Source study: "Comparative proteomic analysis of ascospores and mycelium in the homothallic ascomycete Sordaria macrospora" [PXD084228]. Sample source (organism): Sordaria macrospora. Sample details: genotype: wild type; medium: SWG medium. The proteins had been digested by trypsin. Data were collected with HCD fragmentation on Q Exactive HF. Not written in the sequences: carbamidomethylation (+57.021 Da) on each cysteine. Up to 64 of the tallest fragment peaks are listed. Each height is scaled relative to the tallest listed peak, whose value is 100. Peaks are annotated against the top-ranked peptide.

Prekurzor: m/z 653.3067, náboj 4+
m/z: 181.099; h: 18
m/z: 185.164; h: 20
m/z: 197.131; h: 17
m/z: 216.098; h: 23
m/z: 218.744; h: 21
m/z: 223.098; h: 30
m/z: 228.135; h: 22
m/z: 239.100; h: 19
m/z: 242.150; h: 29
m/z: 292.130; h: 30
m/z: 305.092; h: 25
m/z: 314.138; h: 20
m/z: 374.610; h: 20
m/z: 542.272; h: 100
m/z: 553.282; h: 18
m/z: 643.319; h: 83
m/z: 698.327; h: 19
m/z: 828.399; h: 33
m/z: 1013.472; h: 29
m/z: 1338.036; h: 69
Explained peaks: int SQ 216.10, int LN 228.14, int QL 242.15, int YQ 292.13, b3-H2O 314.14, y4 542.27, y5 643.32, b7-H2O 698.33, y7 828.40, y9 1013.47
Shortlist:
#1 ETTIDGVSQDFYQLNANATGFYR (0.60)